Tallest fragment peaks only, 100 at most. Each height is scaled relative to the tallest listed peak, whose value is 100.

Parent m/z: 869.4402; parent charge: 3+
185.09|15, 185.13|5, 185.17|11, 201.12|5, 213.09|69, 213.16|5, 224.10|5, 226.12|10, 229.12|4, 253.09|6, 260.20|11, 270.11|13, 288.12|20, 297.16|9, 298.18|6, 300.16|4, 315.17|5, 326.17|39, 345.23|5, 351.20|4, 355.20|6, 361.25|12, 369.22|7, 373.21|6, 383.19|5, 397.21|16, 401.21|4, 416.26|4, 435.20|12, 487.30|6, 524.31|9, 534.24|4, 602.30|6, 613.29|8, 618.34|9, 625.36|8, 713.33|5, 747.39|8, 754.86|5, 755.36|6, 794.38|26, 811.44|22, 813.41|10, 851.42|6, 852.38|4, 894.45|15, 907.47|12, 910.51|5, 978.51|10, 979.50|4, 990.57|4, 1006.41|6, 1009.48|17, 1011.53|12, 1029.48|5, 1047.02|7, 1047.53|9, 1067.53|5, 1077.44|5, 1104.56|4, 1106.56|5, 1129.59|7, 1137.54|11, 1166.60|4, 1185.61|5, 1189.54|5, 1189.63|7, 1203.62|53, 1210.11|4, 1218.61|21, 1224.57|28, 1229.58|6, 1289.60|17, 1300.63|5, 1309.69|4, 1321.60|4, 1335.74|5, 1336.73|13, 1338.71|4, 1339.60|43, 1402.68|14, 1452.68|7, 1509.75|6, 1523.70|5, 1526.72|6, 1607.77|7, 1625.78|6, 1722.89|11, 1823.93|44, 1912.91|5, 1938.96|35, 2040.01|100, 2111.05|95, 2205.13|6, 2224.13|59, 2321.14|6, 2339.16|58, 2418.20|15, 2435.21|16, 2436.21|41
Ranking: {"AVPDLATDTGRPSENATVWTYTLK": "98%"}
Formula: C115H180N30O39
Calculated monoisotopic mass: 2605.3024 Da
Matched intensity: 57%
Backbone bonds with an ion: 15 of 23
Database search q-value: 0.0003
Protein match: Glutathione-binding protein GsiB (gsiB, A0ABY3Z012)
Neutral mass: 2605.299 Da
Order taken from the database: A1-V2, G10-R11, P12-T17, L23-K24
Peak assignments:
2040.01 → y18
2111.05 → y19
213.09 → int PD
2224.13 → y20
2339.16 → y21
1823.93 → y16
2436.21 → y22
326.17 → int PDL
1938.96 → y17
811.44 → y6
1218.61 → y22++
288.12 → int ATD
397.21 → int PDLA
185.09 → int PS
2418.20 → y22-H2O
270.11 → int ATD-H2O
361.25 → y3
1722.89 → y15
260.20 → y2
524.31 → y4
625.36 → y5
613.29 → int PDLATD
1047.02 → y19-H2O++
355.20 → a4
2321.14 → y21-H2O
1509.75 → y13
910.51 → y7
185.13 → int LA
383.19 → b4
201.12 → int TV
300.16 → int DLA
401.21 → int DLAT
229.12 → int DL

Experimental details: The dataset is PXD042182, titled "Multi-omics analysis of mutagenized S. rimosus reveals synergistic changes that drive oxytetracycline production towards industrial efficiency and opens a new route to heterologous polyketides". The sample analysed here came from Streptomyces rimosus subsp. rimosus. Conditions of this sample: material: cells. Enzyme used for proteolysis: trypsin. Mass spectrometer: Q Exactive HF. Charge deconvolution was applied to those fragments whose charge was readable.